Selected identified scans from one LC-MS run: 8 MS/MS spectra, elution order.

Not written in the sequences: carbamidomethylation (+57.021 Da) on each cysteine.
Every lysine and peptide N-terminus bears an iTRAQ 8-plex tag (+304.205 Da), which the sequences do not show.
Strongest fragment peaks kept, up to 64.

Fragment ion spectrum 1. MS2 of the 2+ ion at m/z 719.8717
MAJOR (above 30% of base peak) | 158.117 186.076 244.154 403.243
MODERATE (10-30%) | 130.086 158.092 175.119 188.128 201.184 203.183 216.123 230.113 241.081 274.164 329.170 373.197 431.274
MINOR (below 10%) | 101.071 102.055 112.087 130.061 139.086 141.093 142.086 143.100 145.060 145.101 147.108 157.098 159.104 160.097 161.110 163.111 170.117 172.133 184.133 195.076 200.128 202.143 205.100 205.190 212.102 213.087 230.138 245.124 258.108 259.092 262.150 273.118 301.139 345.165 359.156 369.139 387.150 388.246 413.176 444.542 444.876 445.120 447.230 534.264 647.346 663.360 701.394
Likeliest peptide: TQEELSGQSR, 90%
Monoisotopic mass: 1437.7366 Da; Precursor error: -5.4 ppm; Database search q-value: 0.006; Protein match: Unconventional myosin-XIX (Myo19, D3Z8I9); Neutral mass: 1437.729 Da; Residues whose order the peaks leave open: T1-E3, G7-Q8
Ions assigned:
- y1, 175.119
- y1-NH3, 158.092
- y2-NH3, 245.124
- Imm-E, 102.055
- Imm-Q, 101.071
- Imm-R-NH3, 112.087
- y5, 534.264
- y4, 447.230
- y6, 647.346
- y2, 262.150
- b3, 663.360

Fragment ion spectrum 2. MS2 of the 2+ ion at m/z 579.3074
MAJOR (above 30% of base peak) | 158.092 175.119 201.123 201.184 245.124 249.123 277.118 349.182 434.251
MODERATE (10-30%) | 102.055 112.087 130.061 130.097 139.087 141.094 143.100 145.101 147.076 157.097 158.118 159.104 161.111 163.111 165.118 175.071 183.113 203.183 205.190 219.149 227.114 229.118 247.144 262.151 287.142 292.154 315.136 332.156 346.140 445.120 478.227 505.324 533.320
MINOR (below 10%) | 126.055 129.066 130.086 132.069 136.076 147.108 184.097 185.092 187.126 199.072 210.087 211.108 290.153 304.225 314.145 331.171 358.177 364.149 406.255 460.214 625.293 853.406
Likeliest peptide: EVFESSR, 99%
Monoisotopic mass: 1156.6031 Da; Precursor error: -2.5 ppm; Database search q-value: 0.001; Neutral mass: 1156.600 Da; Residues whose order the peaks leave open: none
Ions assigned:
- b1, 434.251
- y1, 175.119
- y1-NH3, 158.092
- y3, 349.182
- y2-NH3, 245.124
- b2, 533.320
- Imm-R-NH3, 112.087
- Imm-E, 102.055
- y2, 262.151
- y3-NH3, 332.156
- internal FES-H2O, 346.140
- a2, 505.324
- y4, 478.227
- a1, 406.255
- y4-H2O, 460.214
- y3-H2O, 331.171
- y5, 625.293
- internal FES, 364.149

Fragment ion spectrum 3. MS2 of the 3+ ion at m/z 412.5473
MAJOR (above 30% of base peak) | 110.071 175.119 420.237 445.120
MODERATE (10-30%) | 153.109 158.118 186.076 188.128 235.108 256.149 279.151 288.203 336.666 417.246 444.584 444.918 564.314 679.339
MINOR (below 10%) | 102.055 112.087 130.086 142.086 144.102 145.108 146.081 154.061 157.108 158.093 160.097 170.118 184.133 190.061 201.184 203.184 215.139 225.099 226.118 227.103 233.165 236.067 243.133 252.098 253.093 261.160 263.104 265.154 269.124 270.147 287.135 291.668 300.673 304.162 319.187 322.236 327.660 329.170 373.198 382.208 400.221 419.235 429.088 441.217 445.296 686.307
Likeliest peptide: DHDFLER, 99%
Monoisotopic mass: 1234.6249 Da; Precursor error: -3.9 ppm; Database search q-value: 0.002; Protein match: StAR-related lipid transfer protein 13 (Stard13, D3ZU63); Neutral mass: 1234.620 Da; Residues whose order the peaks leave open: none
Ions assigned:
- Imm-H, 110.071
- b1, 420.237
- y1, 175.119
- y4, 564.314
- b3++, 336.666
- internal DF-CO, 235.108
- b2++, 279.151
- y5, 679.339
- y3, 417.246
- b2-H2O++, 270.147
- internal DF, 263.104
- internal HD, 253.093
- internal FL-CO, 233.165
- y2-NH3, 287.135
- y1-NH3, 158.093
- y2, 304.162
- b3-H2O++, 327.660
- internal LE-CO, 215.139
- internal LE, 243.133
- Imm-R-NH3, 112.087
- y3-NH3, 400.221
- Imm-E, 102.055
- internal FL, 261.160
- internal HD-CO, 225.099
- y1-H2O, 157.108

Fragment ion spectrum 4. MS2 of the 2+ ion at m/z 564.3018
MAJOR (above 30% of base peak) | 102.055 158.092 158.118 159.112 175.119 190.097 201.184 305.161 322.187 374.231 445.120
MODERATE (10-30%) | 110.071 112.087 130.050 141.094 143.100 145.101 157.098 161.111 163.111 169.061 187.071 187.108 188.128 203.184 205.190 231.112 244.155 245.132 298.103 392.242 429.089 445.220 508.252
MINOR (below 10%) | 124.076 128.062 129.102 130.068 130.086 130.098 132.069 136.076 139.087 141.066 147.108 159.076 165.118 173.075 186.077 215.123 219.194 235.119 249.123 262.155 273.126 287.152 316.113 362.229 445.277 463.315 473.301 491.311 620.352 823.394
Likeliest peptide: SVEGEFR, 99%
Monoisotopic mass: 1126.5925 Da; Precursor error: -3.1 ppm; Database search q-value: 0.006; Protein match: 28S rRNA (uridine-N(3))-methyltransferase (Spout1, A0A8I5ZVR0); Neutral mass: 1126.589 Da; Residues whose order the peaks leave open: G4-E5
Ions assigned:
- y1, 175.119
- y1-NH3, 158.092
- y2, 322.187
- y2-NH3, 305.161
- Imm-E, 102.055
- b1, 392.242
- Imm-R-NH3, 112.087
- y4, 508.252
- internal EGE-H2O, 298.103
- internal EGE, 316.113
- b2, 491.311
- b3, 620.352
- a2, 463.315
- b2-H2O, 473.301

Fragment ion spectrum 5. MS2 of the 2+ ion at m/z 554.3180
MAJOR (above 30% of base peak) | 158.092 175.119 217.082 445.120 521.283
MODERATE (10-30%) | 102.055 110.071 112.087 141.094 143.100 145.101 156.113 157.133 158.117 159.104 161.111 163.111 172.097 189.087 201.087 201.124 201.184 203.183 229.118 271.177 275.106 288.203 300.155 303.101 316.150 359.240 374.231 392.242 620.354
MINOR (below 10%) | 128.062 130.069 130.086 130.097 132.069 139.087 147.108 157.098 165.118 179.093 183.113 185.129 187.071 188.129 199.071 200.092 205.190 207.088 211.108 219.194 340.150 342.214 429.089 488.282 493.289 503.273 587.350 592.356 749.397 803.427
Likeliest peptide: SEVEALR, 99%
Monoisotopic mass: 1106.6238 Da; Precursor error: -2.2 ppm; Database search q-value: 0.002; Neutral mass: 1106.621 Da; Residues whose order the peaks leave open: none
Ions assigned:
- y1, 175.119
- y1-NH3, 158.092
- b2, 521.283
- Imm-E, 102.055
- y2-NH3, 271.177
- y3, 359.240
- b1, 392.242
- Imm-R-NH3, 112.087
- y2, 288.203
- b3, 620.354
- internal VEA, 300.155
- a2, 493.289
- y3-NH3, 342.214
- b2-H2O, 503.273
- y5, 587.350
- b4, 749.397
- a3, 592.356
- y4, 488.282

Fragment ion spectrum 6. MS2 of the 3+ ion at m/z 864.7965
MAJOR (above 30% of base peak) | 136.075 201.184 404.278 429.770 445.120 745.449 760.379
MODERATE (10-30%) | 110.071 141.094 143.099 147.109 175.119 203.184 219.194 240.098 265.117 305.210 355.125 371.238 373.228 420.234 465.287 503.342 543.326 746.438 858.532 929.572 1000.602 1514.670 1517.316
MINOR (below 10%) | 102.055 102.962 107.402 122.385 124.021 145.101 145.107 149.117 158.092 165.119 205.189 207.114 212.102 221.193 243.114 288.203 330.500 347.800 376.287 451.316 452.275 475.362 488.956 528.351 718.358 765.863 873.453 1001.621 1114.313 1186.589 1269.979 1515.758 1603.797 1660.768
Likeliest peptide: VVNQLAAAYEQDLLPGGCTLR, 99%
Monoisotopic mass: 2591.3684 Da; Precursor error: -0.3 ppm; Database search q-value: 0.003; Neutral mass: 2591.368 Da; Residues whose order the peaks leave open: N3-Q4, A8-L13, P15-T19
Ions assigned:
- Imm-Y, 136.075
- y7, 760.379
- b4, 745.449
- b1, 404.278
- y1, 175.119
- y3-H2O, 371.238
- b2, 503.342
- b5, 858.532
- b7, 1000.602
- b6, 929.572
- intact tag, 305.210
- y8, 873.453
- a1, 376.287
- b7 iso1, 1001.621
- y1-NH3, 158.092
- Imm-E, 102.055
- y2, 288.203
- internal PGG, 212.102
- a2, 475.362

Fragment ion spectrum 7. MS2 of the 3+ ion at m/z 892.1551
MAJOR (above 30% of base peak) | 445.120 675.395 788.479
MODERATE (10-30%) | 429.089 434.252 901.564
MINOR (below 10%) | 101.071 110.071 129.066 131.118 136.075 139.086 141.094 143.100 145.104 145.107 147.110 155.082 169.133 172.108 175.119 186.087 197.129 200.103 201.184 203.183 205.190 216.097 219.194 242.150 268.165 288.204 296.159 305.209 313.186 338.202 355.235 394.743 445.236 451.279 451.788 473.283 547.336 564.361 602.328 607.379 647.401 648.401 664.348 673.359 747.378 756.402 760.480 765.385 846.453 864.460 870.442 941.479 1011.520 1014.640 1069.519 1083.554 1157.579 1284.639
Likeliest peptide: ELQLILQALGASQANM(ox)AEGQLR, 99%
Monoisotopic mass: 2673.4427 Da; Precursor error: +0.3 ppm; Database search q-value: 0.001; Protein match: Glutamyl-tRNA(Gln) amidotransferase subunit B, mitochondrial (Gatb, A6J5Y1); Neutral mass: 2673.443 Da; Residues whose order the peaks leave open: Q7-M16, G19-Q20
Ions assigned:
- b4, 788.479
- b3, 675.395
- b5, 901.564
- b1, 434.252
- internal ALG, 242.150
- b2, 547.336
- y4, 473.283
- y1, 175.119
- y9-CH4SO, 941.479
- y8-CH4SO, 870.442
- Imm-Q, 101.071
- b6, 1014.640
- internal GAS, 216.097
- internal LQA, 313.186
- y6, 673.359
- y5, 602.328
- a4, 760.480
- y2, 288.204
- intact tag, 305.209
- y13-CH4SO, 1284.639
- a3, 647.401
- y7-CH4SO, 756.402
- internal LQL, 355.235

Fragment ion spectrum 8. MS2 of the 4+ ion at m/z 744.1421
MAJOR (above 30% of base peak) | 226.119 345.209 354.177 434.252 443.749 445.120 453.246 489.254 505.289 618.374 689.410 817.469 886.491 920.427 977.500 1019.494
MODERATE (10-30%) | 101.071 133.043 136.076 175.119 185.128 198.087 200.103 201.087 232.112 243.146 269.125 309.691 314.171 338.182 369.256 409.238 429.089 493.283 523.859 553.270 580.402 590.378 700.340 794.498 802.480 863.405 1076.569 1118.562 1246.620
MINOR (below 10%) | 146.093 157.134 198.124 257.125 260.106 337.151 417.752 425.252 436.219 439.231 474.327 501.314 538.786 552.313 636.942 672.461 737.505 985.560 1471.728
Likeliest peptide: EALAQCVLAEIPQQVVGYFNTYR, 99%
Monoisotopic mass: 2972.5373 Da; Precursor error: +0.7 ppm; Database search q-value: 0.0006; Protein match: Copine 3 (Cpne3, D3ZLA3); Neutral mass: 2972.539 Da; Residues whose order the peaks leave open: L8-I11, P12-Q13
Ions assigned:
- b3, 618.374
- y7, 920.427
- y8, 1019.494
- internal PQQ, 354.177
- b2, 505.289
- b4, 689.410
- internal PQ, 226.119
- b5, 817.469
- b1, 434.252
- internal PQQV, 453.246
- b6, 977.500
- y9, 1118.562
- internal LAE, 314.171
- internal AL, 185.128
- y5, 700.340
- b7, 1076.569
- Imm-C(cam), 133.043
- y1, 175.119
- Imm-Y, 136.076
- internal AE, 201.087
- y4, 553.270
- y6, 863.405
- internal AQ, 200.103
- y10, 1246.620
- Imm-Q, 101.071
- a3, 590.378
- internal CV-CO, 232.112
- y2, 338.182
- internal PQ-CO, 198.124
- y12, 1471.728
- internal AL-CO, 157.134
- y3, 439.231
- internal CV, 260.106
- internal PQQVV, 552.313
- internal QQ, 257.125

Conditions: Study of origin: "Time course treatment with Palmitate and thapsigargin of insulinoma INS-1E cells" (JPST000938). Source species: Rattus rattus. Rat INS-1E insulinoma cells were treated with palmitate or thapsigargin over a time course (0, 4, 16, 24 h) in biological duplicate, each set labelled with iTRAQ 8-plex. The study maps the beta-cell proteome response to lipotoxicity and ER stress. Conditions of this sample: material: INS-1E insulinoma cells; strain: INS-1E. Protease: trypsin. The measurements used LTQ Orbitrap Velos as the mass spectrometer and HCD for fragmentation.